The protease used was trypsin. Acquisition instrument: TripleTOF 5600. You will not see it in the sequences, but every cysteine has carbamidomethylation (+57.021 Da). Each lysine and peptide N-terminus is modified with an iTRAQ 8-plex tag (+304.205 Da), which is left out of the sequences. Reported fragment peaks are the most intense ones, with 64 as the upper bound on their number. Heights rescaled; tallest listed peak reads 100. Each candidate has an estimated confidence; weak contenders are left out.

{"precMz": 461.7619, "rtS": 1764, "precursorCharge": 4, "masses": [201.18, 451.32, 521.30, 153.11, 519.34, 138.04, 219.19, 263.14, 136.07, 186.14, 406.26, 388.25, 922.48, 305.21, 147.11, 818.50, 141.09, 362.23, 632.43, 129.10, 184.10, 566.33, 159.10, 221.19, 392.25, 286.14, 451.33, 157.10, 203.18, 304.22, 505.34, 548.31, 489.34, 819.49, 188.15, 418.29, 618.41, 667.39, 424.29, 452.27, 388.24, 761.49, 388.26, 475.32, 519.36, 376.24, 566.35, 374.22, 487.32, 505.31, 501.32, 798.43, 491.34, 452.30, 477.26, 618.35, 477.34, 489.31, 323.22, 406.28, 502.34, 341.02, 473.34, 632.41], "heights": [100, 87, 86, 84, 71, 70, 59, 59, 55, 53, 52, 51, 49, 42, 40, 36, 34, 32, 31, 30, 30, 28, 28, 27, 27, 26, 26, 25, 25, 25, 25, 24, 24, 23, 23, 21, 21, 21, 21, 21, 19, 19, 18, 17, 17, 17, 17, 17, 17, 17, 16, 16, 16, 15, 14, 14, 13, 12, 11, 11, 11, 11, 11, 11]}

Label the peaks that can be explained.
{"y_1+": 451.32, "b_2+": 519.34, "b_1+": 406.26, "b_5+": 818.50, "b_3+": 632.43, "y_3+": 667.39, "b_4+": 761.49, "y_2+": 566.35, "y_4+": 798.43, "a_2+": 491.34}

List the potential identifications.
{"TLLEGVEMTDK": 0.99}

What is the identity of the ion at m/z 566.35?
m/z 566.35: y_2+, the last 2 residues (DK), charge 1+.

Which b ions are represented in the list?
b1, b2, b3, b4 and b5.